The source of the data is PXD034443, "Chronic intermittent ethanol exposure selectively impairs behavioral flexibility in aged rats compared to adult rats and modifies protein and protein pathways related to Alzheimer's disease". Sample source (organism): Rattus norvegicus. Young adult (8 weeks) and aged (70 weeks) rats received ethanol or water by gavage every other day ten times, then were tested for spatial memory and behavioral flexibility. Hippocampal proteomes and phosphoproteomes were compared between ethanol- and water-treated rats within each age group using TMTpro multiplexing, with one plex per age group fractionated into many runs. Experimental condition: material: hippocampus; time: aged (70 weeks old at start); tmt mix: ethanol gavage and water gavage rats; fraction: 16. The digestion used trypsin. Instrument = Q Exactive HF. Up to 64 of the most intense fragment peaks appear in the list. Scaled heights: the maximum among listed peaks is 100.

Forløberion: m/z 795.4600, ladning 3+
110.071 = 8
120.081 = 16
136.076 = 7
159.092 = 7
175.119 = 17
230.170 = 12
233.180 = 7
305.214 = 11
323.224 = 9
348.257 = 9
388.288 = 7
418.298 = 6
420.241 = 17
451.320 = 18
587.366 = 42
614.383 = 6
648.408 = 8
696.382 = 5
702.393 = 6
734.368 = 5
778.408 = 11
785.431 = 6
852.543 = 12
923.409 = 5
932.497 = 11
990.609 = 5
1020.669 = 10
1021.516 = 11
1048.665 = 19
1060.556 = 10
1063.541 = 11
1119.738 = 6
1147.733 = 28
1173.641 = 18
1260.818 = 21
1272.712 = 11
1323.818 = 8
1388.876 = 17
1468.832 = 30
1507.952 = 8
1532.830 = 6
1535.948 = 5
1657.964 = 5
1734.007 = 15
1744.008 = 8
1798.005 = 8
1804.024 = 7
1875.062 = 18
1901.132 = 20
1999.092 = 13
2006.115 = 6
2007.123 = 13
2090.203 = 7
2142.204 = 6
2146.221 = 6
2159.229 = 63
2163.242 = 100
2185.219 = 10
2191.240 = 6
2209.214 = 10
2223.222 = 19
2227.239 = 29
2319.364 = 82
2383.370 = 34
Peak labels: y1 = 175.12, y4 = 587.37, y5 = 702.39, y12 = 1532.83, b1 = 420.24, b2 = 852.54, b4 = 1048.67, b5 = 1147.73, b6 = 1260.82, b7 = 1388.88, b8 = 1535.95, b10 = 1798.01, y6-CH4SO = 785.43, y7-CH4SO = 932.50, y8-CH4SO = 1060.56, y9-CH4SO = 1173.64, y10-CH4SO = 1272.71, y12-CH4SO = 1468.83, y13-CH4SO = 1901.13, b10-CH4SO = 1734.01, a4 = 1020.67, a5 = 1119.74, a8 = 1507.95, F immonium = 120.08, W immonium = 159.09, intact tag = 305.21
Call: [+304.2071]-DK[+304.2071]PVVLQFM[+15.9949]DWILR, probability 99%
Modifications: a TMTpro tag on the N-terminus, a TMTpro tag on K2 and oxidation on M9; Chemical formula: C99[13C]14H180N22[15N]4O27S; Precursor error: -0.1 ppm; Intensity explained: 39%; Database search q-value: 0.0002; Protein: Urea transporter 1 (Slc14a1, P97689); Location: 46-59; Species: Rattus norvegicus; Order not shown by the fragments: P3-V4, W11-L13